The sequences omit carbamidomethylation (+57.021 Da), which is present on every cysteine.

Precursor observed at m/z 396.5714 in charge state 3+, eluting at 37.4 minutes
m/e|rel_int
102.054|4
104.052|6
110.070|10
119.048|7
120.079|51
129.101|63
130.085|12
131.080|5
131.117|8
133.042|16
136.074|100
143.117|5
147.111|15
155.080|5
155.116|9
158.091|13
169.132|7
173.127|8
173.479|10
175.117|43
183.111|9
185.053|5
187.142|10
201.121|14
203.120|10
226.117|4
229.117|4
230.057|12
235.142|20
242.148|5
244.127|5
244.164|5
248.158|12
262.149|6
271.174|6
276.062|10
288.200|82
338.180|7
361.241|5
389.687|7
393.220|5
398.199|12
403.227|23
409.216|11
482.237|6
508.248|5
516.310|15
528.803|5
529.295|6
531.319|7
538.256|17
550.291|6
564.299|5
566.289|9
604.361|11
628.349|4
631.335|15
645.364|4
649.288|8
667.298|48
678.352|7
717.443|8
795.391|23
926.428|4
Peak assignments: 129.10 = y1-H2O | 130.09 = y1-NH3 | 147.11 = y1 | 242.15 = b2 | 248.16 = y2 | 361.24 = y3 | 528.80 = y10-H2O++ | 529.30 = y10-NH3++ | 604.36 = y5 | 717.44 = y6
Leading candidate: IQAGTIDKLTK, probability 0.90
Modifications: none | Calculated monoisotopic mass: 1186.6921 Da | Mass error: +0.2 ppm | Backbone bonds with an ion: 6 of 10 | Precursor neutral mass: 1186.692 Da
Probably co-isolated: YVMKEEFSR (3+, m/z 396.86): 175.12 = y1 | 262.15 = y2 | 409.22 = y3 | 538.26 = y4 | 667.30 = y5 | 795.39 = y6 | 926.43 = y7

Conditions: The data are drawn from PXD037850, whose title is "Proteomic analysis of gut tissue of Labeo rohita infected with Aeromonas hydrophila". The origin of the sample is Labeo rohita. Experimental condition: material: intestine tissue; treatment: vehicle (PBS injection); time: 48 hours post infection. Digestion: trypsin. Spectra were recorded on Orbitrap Fusion using HCD fragmentation.